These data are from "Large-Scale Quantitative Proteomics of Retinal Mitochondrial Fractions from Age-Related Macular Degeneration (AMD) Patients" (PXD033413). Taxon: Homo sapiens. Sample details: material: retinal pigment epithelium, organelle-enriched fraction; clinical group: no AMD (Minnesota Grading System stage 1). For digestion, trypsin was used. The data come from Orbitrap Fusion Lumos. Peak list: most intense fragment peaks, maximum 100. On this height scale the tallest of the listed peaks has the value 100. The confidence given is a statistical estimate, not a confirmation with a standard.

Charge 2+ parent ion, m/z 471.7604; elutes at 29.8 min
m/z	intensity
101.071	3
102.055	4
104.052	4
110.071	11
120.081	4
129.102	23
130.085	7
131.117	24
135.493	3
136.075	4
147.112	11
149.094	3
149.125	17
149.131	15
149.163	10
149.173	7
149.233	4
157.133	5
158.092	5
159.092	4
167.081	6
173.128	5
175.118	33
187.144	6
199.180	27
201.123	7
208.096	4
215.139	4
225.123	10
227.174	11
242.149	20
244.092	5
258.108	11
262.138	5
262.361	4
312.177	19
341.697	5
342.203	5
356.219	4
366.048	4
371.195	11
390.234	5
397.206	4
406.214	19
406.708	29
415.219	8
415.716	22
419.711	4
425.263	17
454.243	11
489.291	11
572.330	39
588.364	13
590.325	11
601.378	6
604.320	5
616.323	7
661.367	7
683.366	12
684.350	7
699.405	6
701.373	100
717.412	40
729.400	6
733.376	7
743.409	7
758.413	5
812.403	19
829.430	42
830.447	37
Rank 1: IQEFIHR
Match confidence: almost certain
Runners-up: none
Elemental formula: C43H67N13O11 | Species: Homo sapiens | Order not fixed by the main ion series: none
Interpreted peaks: 101.07 is immonium Q, 102.06 is immonium E, 110.07 is immonium H, 120.08 is immonium F, 158.09 is y1-NH3, 175.12 is y1, 225.12 is b2-NH3, 242.15 is b2, 258.11 is int. QE, 312.18 is y2, 371.20 is b3, 406.21 is y6-H2O^2, 406.71 is y6-NH3^2, 415.22 is y6^2, 425.26 is y3, 572.33 is y4, 683.37 is y5-H2O, 684.35 is y5-NH3, 701.37 is y5, 812.40 is y6-NH3, 829.43 is y6